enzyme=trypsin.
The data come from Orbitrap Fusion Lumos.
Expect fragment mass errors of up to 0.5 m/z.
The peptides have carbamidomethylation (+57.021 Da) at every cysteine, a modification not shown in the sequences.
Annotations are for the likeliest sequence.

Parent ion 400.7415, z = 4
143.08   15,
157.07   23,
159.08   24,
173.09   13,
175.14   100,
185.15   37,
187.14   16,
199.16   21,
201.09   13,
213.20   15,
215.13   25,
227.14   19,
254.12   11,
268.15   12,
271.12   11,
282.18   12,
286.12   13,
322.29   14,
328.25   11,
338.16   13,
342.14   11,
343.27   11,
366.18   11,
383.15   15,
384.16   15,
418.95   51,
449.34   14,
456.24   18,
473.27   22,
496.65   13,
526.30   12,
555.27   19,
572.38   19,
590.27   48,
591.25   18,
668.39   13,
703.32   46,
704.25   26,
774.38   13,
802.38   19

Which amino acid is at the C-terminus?
R (arginine).

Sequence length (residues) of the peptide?
Residues: 14.

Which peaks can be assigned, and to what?
y1 at 175.14 | y4 at 473.27 | y5 at 572.38 | b6 at 703.32 | y1-H2O at 157.07 | y4-NH3 at 456.24 | y6-NH3 at 668.39 | b3-NH3 at 268.15 | a2 or b3^2+ at 143.08 | y6^2+ or b6-H2O^2+ at 343.27 | y8^2+ or b8-H2O^2+ at 449.34 | y5-NH3 or b10-H2O^2+ at 555.27 | b6 isotope at 704.25

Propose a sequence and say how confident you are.
IGNRFDLVLVAARR - very high

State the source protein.
DNA-directed RNA polymerase subunit omega (rpoZ, P0A802), residues 13 to 26.

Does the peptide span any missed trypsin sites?
2 in total, after R4 and R13.

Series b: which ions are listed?
b6.

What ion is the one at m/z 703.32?
m/z 703.32 is assigned as b6, that is, the first 6 residues (IGNRFD), charge 1+.